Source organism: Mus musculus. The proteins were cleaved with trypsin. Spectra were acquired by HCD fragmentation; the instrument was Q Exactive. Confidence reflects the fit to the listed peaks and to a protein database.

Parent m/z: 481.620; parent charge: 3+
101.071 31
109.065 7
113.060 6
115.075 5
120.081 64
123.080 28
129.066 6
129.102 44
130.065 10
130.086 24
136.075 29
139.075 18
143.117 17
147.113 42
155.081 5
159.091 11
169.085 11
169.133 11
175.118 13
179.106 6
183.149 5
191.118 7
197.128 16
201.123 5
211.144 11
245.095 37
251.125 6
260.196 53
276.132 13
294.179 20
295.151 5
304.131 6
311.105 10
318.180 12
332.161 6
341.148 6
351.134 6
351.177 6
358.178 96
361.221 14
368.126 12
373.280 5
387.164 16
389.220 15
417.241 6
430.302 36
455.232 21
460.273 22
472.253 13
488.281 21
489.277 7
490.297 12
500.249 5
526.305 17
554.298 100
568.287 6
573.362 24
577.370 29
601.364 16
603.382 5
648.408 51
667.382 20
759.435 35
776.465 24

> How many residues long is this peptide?
It has 13 residues.

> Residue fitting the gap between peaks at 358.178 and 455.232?
That is a gap of 97.054, so it matches proline (P) (residue mass 97.053).

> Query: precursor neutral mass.
Subtract 1.00728 from the m/z and multiply the result by 3: 1441.838 Da.

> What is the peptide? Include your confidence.
M(ox)PIPVIQAFGILK, very high, 99%

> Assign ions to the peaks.
101.071 immonium Q, 120.081 immonium F, 129.102 y(1)-H2O, 130.086 y(1)-NH3, 147.113 y(1), 169.133 internal PV-CO, 183.149 internal PI-CO, 197.128 internal PV, 211.144 internal PI, 245.095 b(2), 260.196 y(2), 276.132 internal AFG, 294.179 b(3)-CH4SO, 318.180 internal FGI, 358.178 b(3), 373.280 y(3), 389.220 internal AFGI, 430.302 y(4), 455.232 b(4), 526.305 a(5), 554.298 b(5), 577.370 y(5), 603.382 b(6)-CH4SO, 648.408 y(6), 667.382 b(6), 759.435 y(7)-NH3, 776.465 y(7)

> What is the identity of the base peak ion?
Identity of m/z 554.298: b(5) - the first 5 residues (MPIPV), charge 1+.

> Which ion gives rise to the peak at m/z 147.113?
m/z 147.113 is labelled y(1), which refers to the last residue (K), charge 1+.